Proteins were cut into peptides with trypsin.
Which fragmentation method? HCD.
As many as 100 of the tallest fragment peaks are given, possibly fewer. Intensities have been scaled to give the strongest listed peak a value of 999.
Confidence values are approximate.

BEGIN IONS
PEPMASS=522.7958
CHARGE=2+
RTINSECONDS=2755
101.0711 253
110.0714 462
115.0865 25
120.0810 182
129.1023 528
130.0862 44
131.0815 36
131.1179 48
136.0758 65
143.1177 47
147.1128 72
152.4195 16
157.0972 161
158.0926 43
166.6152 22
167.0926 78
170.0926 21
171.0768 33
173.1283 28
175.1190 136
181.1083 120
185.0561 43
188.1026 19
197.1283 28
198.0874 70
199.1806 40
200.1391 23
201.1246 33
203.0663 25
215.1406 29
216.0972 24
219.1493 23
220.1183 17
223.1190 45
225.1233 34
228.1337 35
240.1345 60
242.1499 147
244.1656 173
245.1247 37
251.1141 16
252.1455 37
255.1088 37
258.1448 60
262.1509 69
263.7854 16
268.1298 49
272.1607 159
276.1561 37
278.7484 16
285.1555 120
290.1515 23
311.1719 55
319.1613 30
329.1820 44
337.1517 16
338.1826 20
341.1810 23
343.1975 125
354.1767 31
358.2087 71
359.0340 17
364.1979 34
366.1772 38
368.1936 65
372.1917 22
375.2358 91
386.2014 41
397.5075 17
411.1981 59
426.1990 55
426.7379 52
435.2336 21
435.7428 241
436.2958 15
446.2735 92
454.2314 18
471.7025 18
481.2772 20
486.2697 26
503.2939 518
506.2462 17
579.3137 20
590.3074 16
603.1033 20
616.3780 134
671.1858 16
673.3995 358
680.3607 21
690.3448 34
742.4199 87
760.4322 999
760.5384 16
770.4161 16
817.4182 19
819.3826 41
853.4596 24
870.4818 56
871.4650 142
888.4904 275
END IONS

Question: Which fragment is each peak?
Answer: y1 = 175.1190; y2 = 262.1509; y3 = 375.2358; y4 = 446.2735; y5 = 503.2939; y6 = 616.3780; y7 = 673.3995; y8 = 760.4322; y9 = 888.4904; b1 = 157.0972; b2 = 285.1555; b3 = 372.1917; y1-NH3 = 158.0926; y2-NH3 = 245.1247; y3-NH3 = 358.2087; y5-NH3 = 486.2697; y8-H2O = 742.4199; y9-NH3 = 871.4650; y9-H2O²⁺ = 435.7428; b2-NH3 = 268.1298; b3-H2O = 354.1767; b4-H2O = 411.1981; a1 = 129.1023; internal-LS-CO = 173.1283; internal-QS-CO = 188.1026; internal-QS-H2O = 198.0874; internal-LS = 201.1246; internal-QS = 216.0972; internal-GLG = 228.1337; internal-SGL-H2O = 240.1345; internal-LGA = 242.1499; internal-SGL = 258.1448; internal-ALS = 272.1607; internal-GALS = 329.1820; internal-QSGL = 386.2014; immonium Q = 101.0711

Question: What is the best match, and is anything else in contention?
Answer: (carb)-IQSGLGALSR
Estimated probability: 0.99

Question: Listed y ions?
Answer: y1, y2, y3, y4, y5, y6, y7, y8 and y9.

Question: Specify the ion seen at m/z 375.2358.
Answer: The signal at m/z 375.2358 corresponds to y3, namely the last 3 residues (LSR), charge 1+.